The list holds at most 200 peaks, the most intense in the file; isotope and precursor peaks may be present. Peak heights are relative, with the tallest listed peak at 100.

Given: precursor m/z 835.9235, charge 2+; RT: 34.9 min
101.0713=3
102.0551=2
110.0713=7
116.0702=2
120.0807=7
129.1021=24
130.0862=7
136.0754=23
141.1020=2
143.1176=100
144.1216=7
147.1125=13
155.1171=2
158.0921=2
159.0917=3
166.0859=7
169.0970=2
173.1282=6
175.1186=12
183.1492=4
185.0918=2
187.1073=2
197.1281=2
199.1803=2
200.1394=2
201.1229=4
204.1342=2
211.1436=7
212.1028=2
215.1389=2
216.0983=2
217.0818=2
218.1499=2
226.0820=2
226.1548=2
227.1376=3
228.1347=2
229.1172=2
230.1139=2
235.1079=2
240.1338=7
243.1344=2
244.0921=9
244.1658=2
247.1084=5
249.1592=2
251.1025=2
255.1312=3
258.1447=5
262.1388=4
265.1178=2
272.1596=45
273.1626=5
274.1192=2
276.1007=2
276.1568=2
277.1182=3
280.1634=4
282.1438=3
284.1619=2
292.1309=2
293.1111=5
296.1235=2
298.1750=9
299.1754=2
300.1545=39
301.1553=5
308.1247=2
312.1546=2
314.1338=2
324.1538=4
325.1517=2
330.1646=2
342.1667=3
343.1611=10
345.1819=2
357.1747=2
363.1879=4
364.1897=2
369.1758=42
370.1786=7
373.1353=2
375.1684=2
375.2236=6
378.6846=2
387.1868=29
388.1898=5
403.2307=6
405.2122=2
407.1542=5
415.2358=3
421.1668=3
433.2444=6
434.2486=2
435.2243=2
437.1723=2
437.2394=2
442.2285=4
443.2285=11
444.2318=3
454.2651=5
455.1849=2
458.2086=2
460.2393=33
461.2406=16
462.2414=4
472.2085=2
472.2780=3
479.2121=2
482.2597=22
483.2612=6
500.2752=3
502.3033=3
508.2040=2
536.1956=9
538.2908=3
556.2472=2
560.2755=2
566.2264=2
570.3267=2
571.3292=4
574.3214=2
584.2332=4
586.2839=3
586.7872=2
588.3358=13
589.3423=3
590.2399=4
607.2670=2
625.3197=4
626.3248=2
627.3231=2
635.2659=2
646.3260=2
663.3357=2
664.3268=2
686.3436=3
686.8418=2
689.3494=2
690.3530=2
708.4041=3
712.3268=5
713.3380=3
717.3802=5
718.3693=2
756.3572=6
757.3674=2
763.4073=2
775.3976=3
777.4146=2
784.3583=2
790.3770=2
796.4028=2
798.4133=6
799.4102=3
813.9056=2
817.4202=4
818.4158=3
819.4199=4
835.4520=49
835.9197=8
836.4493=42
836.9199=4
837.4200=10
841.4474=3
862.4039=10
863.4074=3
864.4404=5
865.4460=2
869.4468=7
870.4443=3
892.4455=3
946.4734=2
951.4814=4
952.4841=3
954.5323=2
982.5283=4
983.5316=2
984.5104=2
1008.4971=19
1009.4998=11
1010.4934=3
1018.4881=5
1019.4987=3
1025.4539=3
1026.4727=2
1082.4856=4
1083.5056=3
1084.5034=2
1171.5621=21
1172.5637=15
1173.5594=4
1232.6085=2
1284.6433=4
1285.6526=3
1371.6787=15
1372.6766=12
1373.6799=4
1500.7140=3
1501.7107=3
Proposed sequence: (cam)-LESIYGSFEKPSEK, probability 0.75; alternatively LE(cam)SIYGSFEKPSEK, probability 0.10
Neutral mass: 1669.832 Da
Fragment annotation, assuming the first: 143.1176 = a1, 272.1596 = a2, 369.1758 = b3-H2O, 300.1545 = b2, 460.2393 = y4, 387.1868 = b3, 129.1021 = y1-H2O, 136.0754 = imm Y, 482.2597 = b4-H2O, 1171.5621 = y10, 1008.4971 = y9, 461.2406 = y4+i, 1172.5637 = y10+i, 1371.6787 = y12, 588.3358 = y5, 147.1125 = y1, 1372.6766 = y12+i, 1009.4998 = y9+i, 835.9197 = parent(2+), 370.1786 = b3-H2O+i, 120.0807 = imm F, 144.1216 = a1+i, 130.0862 = y1-NH3, 173.1282 = internal-SI-CO, 483.2612 = b4-H2O+i, 258.1447 = y2-H2O, 717.3802 = y6, 301.1553 = b2+i, 273.1626 = a2+i, 388.1898 = b3+i, 864.4404 = y7, 1373.6799 = y12+2i, 201.1229 = internal-SI, 462.2414 = y4+2i, 951.4814 = y8, 1173.5594 = y10+2i, 442.2285 = y4-H2O, 1284.6433 = y11, 363.1879 = y3, 472.2780 = a4, 1500.7140 = y13, 500.2752 = b4, 589.3423 = y5+i, 686.3436 = y12(2+), 282.1438 = b2-H2O, 277.1182 = internal-FE, 1285.6526 = y11+i, 1501.7107 = y13+i, 586.2839 = y10(2+), 952.4841 = y8+i, 1083.5056 = b9, 663.3357 = b5, 312.1546 = internal-ESI-H2O, 586.7872 = y10(2+)+i, 102.0551 = imm E, 185.0918 = internal-PS, 865.4460 = y7+i, 314.1338 = internal-PSE, 296.1235 = internal-PSE-H2O, 226.1548 = internal-KP, 276.1568 = y2, 217.0818 = internal-ES, 570.3267 = y5-H2O, 235.1079 = internal-SF, 1084.5034 = b9+i, 308.1247 = internal-YGS, 274.1192 = internal-GSF-H2O, 292.1309 = internal-GSF, 364.1897 = y3+i, 345.1819 = y3-H2O, 405.2122 = internal-FEK, 330.1646 = internal-ESI, 686.8418 = y12(2+)+i

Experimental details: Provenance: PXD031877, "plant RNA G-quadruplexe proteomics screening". Origin (species): Arabidopsis thaliana. The sample: material: 7-day-old seedling lysate. Cleavage enzyme: trypsin. Note that the instrument was Q Exactive HF-X.